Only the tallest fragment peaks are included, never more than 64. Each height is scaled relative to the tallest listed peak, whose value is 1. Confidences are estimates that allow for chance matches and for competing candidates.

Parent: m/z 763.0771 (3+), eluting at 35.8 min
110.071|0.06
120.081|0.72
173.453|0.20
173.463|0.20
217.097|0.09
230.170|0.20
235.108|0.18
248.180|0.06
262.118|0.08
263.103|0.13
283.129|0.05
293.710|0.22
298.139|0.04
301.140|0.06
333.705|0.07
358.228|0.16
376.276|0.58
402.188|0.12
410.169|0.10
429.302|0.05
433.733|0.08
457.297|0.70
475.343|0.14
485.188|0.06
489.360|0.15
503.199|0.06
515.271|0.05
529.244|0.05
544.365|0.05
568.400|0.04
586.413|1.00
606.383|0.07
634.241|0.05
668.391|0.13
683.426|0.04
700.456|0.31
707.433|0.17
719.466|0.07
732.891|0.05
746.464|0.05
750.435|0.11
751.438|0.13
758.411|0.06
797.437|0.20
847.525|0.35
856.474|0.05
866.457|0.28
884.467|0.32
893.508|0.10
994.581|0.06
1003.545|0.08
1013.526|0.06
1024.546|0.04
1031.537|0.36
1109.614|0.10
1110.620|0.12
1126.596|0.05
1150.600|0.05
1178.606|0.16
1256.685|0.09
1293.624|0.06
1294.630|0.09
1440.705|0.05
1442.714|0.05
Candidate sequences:
#1 [TMT6plex]-QVPNESFFN[Deamidated]FFNPLK[TMT6plex]	very high, 99%
Chemical formula: C104[13C]8H161N21[15N]2O28
Theoretical neutral mass: 2286.2091 Da
Intensity explained: 75%
Cleavages seen: 13 of 14
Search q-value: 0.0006
From protein: Nucleosome assembly protein 1-like 4 (NAP1L4, Q99733)
Residues: 283-297
Species: Homo sapiens
Peak identities: y3 (586.413), immonium F (120.081), b2 (457.297), y1 (376.276), b7 (1031.537), y5 (847.525), b6 (884.467), y4 (700.456), b6-H2O (866.457), y3++ (293.710), b5 (797.437), tag ion (230.170), int SF (235.108), b1 (358.228), b8 (1178.606), y2 (489.360), b4 (668.391), int FN[Deamidated] (263.103), y7 isotope (1110.620), int FFN[Deamidated] (410.169), y7 (1109.614), y8 (1256.685), b9 isotope (1294.630), int SF-H2O (217.097), a7 (1003.545), int FN (262.118), b9 (1293.624), b7-H2O (1013.526), b10 (1440.705), a6 (856.474), a2 (429.302), y3-H2O (568.400), y4-NH3 (683.426)

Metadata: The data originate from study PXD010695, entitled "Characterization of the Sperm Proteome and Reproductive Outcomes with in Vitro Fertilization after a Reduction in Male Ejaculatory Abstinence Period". The sample was sourced from Homo sapiens. Sample conditions: material: sperm from semen; clinical group: normal. The digesting enzyme was trypsin. How were the spectra acquired? On Orbitrap Fusion, using HCD.